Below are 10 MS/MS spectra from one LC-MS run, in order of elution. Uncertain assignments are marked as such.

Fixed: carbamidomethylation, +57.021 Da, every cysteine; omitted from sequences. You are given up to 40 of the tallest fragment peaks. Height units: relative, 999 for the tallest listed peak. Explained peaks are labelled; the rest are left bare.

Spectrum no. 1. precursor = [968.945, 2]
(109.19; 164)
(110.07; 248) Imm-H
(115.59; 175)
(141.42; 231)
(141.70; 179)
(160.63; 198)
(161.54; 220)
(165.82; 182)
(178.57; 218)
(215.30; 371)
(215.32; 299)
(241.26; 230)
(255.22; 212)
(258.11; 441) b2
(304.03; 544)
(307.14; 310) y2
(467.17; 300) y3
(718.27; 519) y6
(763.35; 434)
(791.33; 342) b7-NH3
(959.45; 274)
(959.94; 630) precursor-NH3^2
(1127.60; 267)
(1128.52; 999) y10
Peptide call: QEVAQDHPISLGGHCCK selected as M+1
Match confidence: fairly high
Alternatives: none close
Modifications: only the fixed ones
Formula: C79H126N26O27S2
Backbone bonds with an ion: 5 of 16
Source protein: 4Fe-4S Mo/W bis-MGD-type domain-containing protein (HCBAA847_0623, A0AAI8MLF7)
Stretches of unproven order: Q1-E2, V3-H7, P8-L11, G12-H14, C16-K17

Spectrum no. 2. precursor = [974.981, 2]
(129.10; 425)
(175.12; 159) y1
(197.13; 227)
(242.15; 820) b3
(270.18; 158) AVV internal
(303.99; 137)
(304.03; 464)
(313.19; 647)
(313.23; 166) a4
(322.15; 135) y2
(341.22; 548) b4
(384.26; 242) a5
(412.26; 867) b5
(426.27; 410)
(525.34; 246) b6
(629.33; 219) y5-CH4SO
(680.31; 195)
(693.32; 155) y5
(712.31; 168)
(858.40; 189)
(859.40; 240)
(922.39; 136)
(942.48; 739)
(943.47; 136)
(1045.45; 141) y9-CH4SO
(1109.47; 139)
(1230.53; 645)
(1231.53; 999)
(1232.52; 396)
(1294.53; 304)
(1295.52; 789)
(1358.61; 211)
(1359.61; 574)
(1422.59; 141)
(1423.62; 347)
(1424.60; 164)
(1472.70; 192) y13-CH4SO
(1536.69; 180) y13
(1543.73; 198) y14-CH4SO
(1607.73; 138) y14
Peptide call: AAVVALKGEADN(deam)DIEEM(ox)R selected as M+1
Match confidence: medium
Alternatives: AAVVALKGEADNDIEEM(ox)R selected as M+2 - very low
Either deamidation, or the instrument picked a heavier isotope.
Source protein: Aminotransferase (aspC, A0AAI8QGV5)

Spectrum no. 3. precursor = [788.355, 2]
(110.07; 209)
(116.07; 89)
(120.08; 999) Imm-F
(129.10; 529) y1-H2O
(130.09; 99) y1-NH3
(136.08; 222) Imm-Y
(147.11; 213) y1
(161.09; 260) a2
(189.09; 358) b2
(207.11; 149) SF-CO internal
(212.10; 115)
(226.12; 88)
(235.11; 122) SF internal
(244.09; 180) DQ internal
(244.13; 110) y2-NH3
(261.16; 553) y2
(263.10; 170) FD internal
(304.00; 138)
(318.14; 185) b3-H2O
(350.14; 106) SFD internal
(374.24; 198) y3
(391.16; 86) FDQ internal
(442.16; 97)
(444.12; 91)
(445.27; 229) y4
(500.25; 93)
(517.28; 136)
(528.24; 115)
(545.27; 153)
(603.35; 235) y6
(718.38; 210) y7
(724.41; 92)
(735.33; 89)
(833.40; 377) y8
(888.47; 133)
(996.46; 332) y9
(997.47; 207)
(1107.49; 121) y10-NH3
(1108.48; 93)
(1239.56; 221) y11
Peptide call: TSFDQYDDGTAINK selected as M+1
Match confidence: high
Alternatives: none close
Modifications: none
Formula: C67H99N17O27
Backbone bonds with an ion: 10 of 13
Source protein: NLP/P60 family lipoprotein (HCBAA847_1055, A0AAI8QH23)
Stretches of unproven order: T1-S2, D4-Q5, G9-T10

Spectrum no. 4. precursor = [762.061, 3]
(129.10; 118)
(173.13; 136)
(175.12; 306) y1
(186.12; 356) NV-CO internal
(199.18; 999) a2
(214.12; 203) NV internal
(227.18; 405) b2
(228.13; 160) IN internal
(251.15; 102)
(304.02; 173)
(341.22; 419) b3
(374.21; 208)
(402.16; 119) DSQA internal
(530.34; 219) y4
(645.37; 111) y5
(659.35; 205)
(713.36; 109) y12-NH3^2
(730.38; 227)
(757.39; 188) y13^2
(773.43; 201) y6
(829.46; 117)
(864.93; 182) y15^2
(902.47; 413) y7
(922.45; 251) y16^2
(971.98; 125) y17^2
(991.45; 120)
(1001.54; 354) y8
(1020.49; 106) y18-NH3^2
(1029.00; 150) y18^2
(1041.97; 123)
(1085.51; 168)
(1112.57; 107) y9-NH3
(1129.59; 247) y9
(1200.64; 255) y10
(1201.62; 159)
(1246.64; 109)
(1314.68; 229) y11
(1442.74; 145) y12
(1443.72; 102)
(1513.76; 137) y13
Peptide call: IINVDSQAQNAQVEQDLNKR selected as M+1
Match confidence: high
Alternatives: none close
Modifications: none
Formula: C94H159N31O35
Backbone bonds with an ion: 15 of 19
Source protein: Response regulatory domain-containing protein (HCBAA847_0372, A0AAI8QGD2)
Stretches of unproven order: S6-Q7, L17-K19

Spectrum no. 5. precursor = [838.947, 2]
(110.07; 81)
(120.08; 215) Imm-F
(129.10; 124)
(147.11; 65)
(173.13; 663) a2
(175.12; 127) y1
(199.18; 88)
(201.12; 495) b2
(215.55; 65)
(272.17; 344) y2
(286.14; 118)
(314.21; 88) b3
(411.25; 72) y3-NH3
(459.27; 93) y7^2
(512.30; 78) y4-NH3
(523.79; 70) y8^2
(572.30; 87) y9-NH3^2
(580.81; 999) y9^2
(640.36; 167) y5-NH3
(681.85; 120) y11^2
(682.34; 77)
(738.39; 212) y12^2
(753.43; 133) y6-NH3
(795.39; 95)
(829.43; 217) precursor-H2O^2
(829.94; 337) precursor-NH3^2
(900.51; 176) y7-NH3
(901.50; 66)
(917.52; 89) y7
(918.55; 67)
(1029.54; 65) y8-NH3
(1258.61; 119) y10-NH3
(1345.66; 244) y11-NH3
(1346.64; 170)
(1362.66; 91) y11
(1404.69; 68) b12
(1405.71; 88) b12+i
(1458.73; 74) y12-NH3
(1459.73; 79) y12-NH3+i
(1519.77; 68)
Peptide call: SILSDNEFLQTRPR selected as M+1
Match confidence: high
Alternatives: none close
Modifications: none
Formula: C72H118N22O24
Backbone bonds with an ion: 7 of 13
Source protein: Arylsulfatase (HCBAA847_1896, A0AAI8QGX2)
Stretches of unproven order: S1-I2, S4-D5, F8-R12

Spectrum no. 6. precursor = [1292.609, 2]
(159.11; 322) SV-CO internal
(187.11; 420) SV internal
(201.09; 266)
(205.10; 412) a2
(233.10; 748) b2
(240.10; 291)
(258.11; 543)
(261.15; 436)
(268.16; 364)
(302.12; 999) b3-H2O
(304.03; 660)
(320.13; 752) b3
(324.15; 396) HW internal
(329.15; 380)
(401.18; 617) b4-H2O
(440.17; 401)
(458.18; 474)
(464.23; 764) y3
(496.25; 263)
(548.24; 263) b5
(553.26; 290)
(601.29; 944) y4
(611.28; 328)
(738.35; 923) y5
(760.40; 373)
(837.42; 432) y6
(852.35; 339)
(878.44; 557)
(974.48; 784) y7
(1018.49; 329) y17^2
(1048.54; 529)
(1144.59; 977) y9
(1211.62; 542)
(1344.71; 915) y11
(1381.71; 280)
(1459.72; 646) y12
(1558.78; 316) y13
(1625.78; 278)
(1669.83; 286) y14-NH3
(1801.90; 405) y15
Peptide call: TMSVESFDQVDSIGLHVHHWMK selected as M+1
Match confidence: high
Alternatives: none close
Modifications: none
Formula: C114H171N31O34S2
Backbone bonds with an ion: 13 of 21
Stretches of unproven order: T1-M2, V4-E5, S6-F7, D8-Q9, S12-I13, G14-L15, W20-K22

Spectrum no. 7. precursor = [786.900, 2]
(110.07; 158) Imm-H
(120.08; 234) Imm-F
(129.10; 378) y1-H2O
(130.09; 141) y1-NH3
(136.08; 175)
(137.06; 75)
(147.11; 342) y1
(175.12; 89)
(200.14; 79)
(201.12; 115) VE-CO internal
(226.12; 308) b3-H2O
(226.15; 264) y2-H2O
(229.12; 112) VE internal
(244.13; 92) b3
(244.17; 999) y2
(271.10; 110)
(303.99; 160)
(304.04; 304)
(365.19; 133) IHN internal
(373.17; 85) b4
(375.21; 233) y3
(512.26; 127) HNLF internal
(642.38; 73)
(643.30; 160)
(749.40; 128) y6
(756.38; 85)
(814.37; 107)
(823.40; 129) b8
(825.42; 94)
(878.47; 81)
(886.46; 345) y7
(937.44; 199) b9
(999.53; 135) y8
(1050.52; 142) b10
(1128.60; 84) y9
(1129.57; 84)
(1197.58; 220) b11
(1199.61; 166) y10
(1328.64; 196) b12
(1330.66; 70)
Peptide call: GSVEAEIHNLFMPK selected as M+1
Match confidence: high
Alternatives: none close
Modifications: none
Formula: C70H110N18O21S
Backbone bonds with an ion: 11 of 13
Stretches of unproven order: G1-V3

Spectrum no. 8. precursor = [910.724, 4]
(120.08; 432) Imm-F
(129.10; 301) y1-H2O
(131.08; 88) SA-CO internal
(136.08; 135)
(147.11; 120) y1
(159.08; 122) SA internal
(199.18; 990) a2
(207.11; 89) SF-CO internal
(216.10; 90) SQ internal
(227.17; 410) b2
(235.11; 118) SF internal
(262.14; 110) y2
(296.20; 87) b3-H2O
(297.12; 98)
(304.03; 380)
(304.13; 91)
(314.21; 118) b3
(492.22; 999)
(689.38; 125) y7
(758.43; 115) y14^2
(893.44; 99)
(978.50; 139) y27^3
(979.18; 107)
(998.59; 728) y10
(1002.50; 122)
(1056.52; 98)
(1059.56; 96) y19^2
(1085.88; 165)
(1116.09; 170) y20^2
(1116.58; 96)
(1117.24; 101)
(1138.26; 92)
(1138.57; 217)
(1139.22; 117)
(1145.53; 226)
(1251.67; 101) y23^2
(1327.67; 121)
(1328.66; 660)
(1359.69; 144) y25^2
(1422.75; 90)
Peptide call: LISASSFSQSEGTLITKEEDIM(ox)EKPIVSGVALDK selected as M+1
Match confidence: fairly high
Alternatives: none close
Modifications: oxidation on M22
Formula: C158H264N38O57S
Backbone bonds with an ion: 12 of 33
Source protein: Aspartokinase (lysC, A0AAI8ML20)
Stretches of unproven order: A4-F7, S8-Q9, S10-E11, G12-L14, T16-D20, I21-K24, P25-V27, S28-L32

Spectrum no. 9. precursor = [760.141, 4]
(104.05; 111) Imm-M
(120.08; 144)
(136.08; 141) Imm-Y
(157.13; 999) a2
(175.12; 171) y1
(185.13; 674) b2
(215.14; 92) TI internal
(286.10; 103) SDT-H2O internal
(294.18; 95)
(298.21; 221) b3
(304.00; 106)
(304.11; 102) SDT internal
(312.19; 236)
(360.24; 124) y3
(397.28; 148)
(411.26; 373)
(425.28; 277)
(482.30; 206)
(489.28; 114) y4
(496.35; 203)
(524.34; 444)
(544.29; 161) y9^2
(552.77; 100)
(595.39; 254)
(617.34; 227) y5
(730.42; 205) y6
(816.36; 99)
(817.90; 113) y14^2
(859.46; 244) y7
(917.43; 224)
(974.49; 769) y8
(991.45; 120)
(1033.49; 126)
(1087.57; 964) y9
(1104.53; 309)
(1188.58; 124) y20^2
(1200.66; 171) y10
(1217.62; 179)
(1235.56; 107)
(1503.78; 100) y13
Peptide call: AIIAYQDRIDELMSDTILDELQEGKR selected as M+2
Match confidence: high
Alternatives: none close
Modifications: none
Formula: C130H215N35O46S
Backbone bonds with an ion: 14 of 25
Source protein: Ribbon-helix-helix protein, CopG family (HCBAA847_0234, A0AAI8QG89)
Stretches of unproven order: A1-I2, A4-Q6, D7-L12, S14-T16, G24-K25

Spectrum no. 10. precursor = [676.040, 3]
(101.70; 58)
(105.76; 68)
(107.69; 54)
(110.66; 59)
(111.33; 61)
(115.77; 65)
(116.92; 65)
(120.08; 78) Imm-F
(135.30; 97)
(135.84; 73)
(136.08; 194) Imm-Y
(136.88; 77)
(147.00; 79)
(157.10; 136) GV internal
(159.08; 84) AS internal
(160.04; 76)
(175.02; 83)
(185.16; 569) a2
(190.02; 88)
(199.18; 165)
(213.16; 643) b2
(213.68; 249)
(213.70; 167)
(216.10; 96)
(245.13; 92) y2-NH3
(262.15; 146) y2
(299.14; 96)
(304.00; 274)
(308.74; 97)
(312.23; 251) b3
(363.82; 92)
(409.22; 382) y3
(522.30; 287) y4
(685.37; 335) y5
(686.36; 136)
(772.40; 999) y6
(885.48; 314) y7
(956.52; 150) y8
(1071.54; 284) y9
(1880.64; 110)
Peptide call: LVVIGASTGGVDALSYIFSR selected as M+1
Match confidence: high
Alternatives: none close
Modifications: none
Formula: C92H149N23O28
Backbone bonds with an ion: 10 of 19
Source protein: protein-glutamate methylesterase (cheB, A0AAI8QH27)
Stretches of unproven order: L1-V2, I4-V11, S19-R20

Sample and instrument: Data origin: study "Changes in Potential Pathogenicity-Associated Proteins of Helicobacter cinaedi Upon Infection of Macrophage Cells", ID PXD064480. Sample: Helicobacter cinaedi CCUG 18818 = ATCC BAA-847. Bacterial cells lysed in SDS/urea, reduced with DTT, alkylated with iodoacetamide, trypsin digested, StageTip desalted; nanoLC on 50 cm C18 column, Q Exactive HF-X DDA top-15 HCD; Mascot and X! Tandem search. Digestion protease: trypsin.